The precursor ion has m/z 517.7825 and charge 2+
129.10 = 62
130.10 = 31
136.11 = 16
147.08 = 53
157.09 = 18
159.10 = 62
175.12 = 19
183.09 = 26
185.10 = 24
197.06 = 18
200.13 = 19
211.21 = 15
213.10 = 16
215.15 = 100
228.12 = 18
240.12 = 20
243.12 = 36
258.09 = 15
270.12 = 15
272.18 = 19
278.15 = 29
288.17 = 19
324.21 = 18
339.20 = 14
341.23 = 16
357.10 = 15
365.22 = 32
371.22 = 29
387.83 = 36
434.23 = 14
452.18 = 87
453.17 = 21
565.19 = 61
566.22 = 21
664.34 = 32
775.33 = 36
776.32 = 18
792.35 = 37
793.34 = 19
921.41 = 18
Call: LQEM[Oxidation]EKLK (0.65); alternatively EAAVM[Oxidation]KEIK (0.30)
Peak assignments for the leading candidate: 147.08 (y1) | 664.34 (y5) | 793.34 (y6) | 921.41 (y7) | 775.33 (b6) | 129.10 (y1-H2O) | 243.12 (y2-NH3) | 371.22 (b3 or y3-NH3)

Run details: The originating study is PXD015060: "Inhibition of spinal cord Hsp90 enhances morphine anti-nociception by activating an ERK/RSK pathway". Sample species: Mus musculus. Tandem mass spectra were obtained on Orbitrap Fusion Lumos. The fragment scans are low resolution (about ±0.5 m/z).